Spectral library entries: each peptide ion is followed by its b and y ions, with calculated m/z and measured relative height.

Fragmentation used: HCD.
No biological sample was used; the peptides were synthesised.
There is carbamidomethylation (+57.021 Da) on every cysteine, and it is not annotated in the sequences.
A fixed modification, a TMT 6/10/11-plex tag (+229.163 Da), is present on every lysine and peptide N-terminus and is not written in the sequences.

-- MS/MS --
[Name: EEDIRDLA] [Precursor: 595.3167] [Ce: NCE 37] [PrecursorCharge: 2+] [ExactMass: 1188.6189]
       MZ      Int.       ion
  203.139         3        y2
  359.213         6        b1
  436.737         8      b5^2
  474.267         2        y4
  488.255         7        b2
  494.251        29      b6^2
  550.793         4      b7^2
  587.351        83        y5
  603.282       100        b3
  702.378         3        y6
  716.366         8        b4
  831.421         4        y7

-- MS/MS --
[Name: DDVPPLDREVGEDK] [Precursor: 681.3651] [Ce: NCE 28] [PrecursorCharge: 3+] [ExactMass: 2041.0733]
       MZ      Int.       ion
  345.197        17        b1
  376.276        64        y1
  388.721         2      y5^2
  460.224       100        b2
  491.303        14        y2
  531.293        99      y7^2
  559.292        53        b3
  569.309        21      b8^2
  588.807         5      y8^2
  620.345         7        y3
  633.830        12      b9^2
  645.349         2      y9^2
  656.345         4        b4
  677.367        23        y4
  683.364         5     b10^2
  693.875         6     y10^2
  711.875         2     b11^2
  742.401        42     y11^2
  791.936        71     y12^2
  833.910        34     b13^2
  849.449         9     y13^2
  866.482         3        b6
  905.478         5        y6
  981.509        13        b7

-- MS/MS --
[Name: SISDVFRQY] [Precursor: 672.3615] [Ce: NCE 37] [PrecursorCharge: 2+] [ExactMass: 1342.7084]
       MZ      Int.       ion
  182.081         3        y1
  310.140         4        y2
  317.202        16        b1
  430.286         9        b2
  466.241         3        y3
  517.318         6        b3
  517.795        25      b7^2
  581.825         7      b8^2
  613.309         5        y4
  632.345       100        b4
  712.378        54        y5
  731.414        44        b5
  827.405         4        y6
  878.482        19        b6
  914.437        13        y7
 1027.521        11        y8
 1034.583         1        b7

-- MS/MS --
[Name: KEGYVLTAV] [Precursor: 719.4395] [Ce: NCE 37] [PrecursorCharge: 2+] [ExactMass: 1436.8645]
       MZ      Int.       ion
  118.086         3        y1
  189.123         9        y2
  290.171         3        y3
  468.781        72      b4^2
  518.316       100      b5^2
  574.858        72      b6^2
  587.428         3        b1
  625.381        39      b7^2
  660.900        10      b8^2
  716.471         2        b2
  773.492         3        b3
  936.555         9        b4
 1035.624         9        b5
 1148.708         4        b6

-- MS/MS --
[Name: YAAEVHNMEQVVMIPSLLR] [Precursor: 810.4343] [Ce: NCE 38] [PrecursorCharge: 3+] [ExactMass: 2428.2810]
       MZ      Int.       ion
  175.119        29        y1
  393.234         8        b1
  450.742        54      b6^2
  464.271         5        b2
  507.764       100      b7^2
  535.308        14        b3
  573.284        25      b8^2
  585.372        38        y5
  637.805        31      b9^2
  664.350        76        b4
  698.456         7        y6
  701.835        48     b10^2
  751.369        17     b11^2
  763.419        71        b5
  800.903         7     b12^2
  829.496        35        y7
  928.565        44        y8
 1027.633        20        y9
 1155.692        16       y10
 1284.734        16       y11
 1415.775        10       y12

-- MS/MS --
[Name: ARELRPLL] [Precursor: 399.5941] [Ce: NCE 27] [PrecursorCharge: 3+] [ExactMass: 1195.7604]
       MZ      Int.       ion
  132.102        71        y1
  229.158        86      b2^2
  293.679        57      b3^2
  342.239        29        y3
  350.221        43      b4^2
  428.272        43      b5^2
  476.798       100      b6^2
  498.340        29        y4
  611.424        43        y5
  740.466        29        y6

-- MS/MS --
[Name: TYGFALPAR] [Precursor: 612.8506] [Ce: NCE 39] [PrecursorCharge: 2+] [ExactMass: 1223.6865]
       MZ      Int.       ion
  175.119        86        y1
  246.156         4        y2
  331.218        34        b1
  343.209        27        y3
  456.293         8        y4
  494.281        12        b2
  527.330        10        y5
  551.303        26        b3
  674.398         7        y6
  698.371        61        b4
  731.420        25        y7
  769.408       100        b5
  882.492        51        b6
  894.483        29        y8
  979.545         3        b7
 1050.582        11        b8

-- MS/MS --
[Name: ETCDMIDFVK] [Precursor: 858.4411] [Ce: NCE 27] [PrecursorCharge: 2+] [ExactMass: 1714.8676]
       MZ      Int.       ion
  359.213        32        b1
  376.276        65        y1
  460.260        13        b2
  475.344        14        y2
  620.291         6        b3
  622.413       100        y3
  735.318        69        b4
  737.440        20        y4
  850.524         8        y5
  866.359        16        b5
  979.443        16        b6
  981.564        36        y6
 1094.470        61        b7
 1096.591         4        y7
 1241.538         8        b8
 1256.622         4        y8
 1340.606        15        b9
 1357.669        12        y9

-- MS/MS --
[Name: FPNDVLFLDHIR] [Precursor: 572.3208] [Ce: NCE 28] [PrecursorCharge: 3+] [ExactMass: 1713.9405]
       MZ      Int.       ion
  175.119         7        y1
  213.135         5      y3^2
  270.648         3      y4^2
  288.203         5        y2
  327.190         9      y5^2
  377.239        16        b1
  400.724        34      y6^2
  425.262        22        y3
  457.266        23      y7^2
  506.801         5      y8^2
  540.289        36        y4
  564.314         1      y9^2
  588.334        10        b3
  653.373        46        y5
  669.862         2     y11^2
  703.361       100        b4
  714.380         3     b10^2
  770.922         1     b11^2
  800.441        73        y6
  802.430        61        b5
  913.525        40        y7
  915.514        30        b6
 1012.594         1        y8
 1062.582         5        b7
 1290.693         2        b9

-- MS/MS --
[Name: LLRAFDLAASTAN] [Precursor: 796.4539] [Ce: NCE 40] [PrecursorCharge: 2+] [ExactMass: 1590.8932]
       MZ      Int.       ion
  133.061        20        y1
  204.098        11        y2
  305.146         2        y3
  343.254         8        b1
  456.338         5        b2
  473.290       100      b6^2
  529.832        23      b7^2
  565.350        48      b8^2
  600.869        32      b9^2
  612.439         3        b3
  644.385        18     b10^2
  694.909         4     b11^2
  730.427         1     b12^2
  830.545         2        b5
  945.572        22        b6
 1058.656         5        b7
 1129.693         5        b8
 1200.730         3        b9
 1287.762         1       b10

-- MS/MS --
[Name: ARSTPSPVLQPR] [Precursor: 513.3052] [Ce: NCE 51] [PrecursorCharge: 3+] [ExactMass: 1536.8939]
       MZ      Int.       ion
  175.119        84        y1
  229.158        67      b2^2
  272.172       100        y2
  272.674        14      b3^2
  301.207        48        b1
  323.198        29      b4^2
  355.221         3      y6^2
  371.724         6      b5^2
  398.737         3      y7^2
  400.230        41        y3
  415.240        81      b6^2
  457.308        10        b2
  463.766        29      b7^2
  544.340         5        b3
  612.383        43        y5
  645.388        14        b4
  709.436        62        y6
  742.441         3        b5
  796.468        24        y7
  829.473        19        b6
  893.520        21        y8
  926.526         3        b7
  994.568         2        y9
 1025.594         3        b8
 1081.600         5       y10

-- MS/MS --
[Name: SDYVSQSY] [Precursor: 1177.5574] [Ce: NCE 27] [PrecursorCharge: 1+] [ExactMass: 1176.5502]
       MZ      Int.       ion
  317.202         7        b1
  432.229        50        b2
  595.292        56        b3
  694.361       100        b4
  781.393        49        b5
  909.452        68        b6
  996.484        50        b7